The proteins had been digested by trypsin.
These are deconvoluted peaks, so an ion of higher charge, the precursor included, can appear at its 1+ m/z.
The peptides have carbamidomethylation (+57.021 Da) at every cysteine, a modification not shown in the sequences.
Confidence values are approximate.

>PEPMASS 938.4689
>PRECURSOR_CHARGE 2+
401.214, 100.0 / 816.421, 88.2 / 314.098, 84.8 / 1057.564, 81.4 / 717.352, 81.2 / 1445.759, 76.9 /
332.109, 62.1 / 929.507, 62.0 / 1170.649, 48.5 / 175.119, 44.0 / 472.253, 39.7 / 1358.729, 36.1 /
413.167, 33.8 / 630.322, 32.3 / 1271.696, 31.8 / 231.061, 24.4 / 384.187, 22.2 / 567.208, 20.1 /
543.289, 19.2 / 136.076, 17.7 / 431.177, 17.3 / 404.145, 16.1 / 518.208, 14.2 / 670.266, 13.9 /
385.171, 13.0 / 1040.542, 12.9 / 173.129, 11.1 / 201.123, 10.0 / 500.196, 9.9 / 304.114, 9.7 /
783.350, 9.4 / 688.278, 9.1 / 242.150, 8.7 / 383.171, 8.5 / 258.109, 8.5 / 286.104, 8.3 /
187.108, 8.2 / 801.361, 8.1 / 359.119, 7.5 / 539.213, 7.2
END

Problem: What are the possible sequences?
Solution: DDTVSSTLQIVSSAAPER [very strong, 99%]

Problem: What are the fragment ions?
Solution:
173.129  TV-CO internal
175.119  y1
187.108  VS internal
201.123  TV internal
231.061  b2
242.150  LQ internal
304.114  a3
314.098  b3-H2O
332.109  b3
384.187  y3-NH3
401.214  y3
413.167  b4-H2O
431.177  b4
472.253  y4
500.196  b5-H2O
518.208  b5
543.289  y5
630.322  y6
688.278  b7-H2O
717.352  y7
801.361  b8-H2O
816.421  y8
929.507  y9
1040.542  y10-NH3
1057.564  y10
1170.649  y11
1271.696  y12
1358.729  y13
1445.759  y14

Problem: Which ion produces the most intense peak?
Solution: m/z 401.214 is assigned as y3, that is, the last 3 residues (PER), charge 1+.

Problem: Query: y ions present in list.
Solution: y1, y3, y4, y5, y6, y7, y8, y9, y10, y11, y12, y13 and y14.

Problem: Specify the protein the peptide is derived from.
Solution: AP-1 complex subunit gamma (LOC118267054, A0A9R0EIU4, Spodoptera frugiperda), residues 488 to 505 (other genes whose proteins hold it: 1).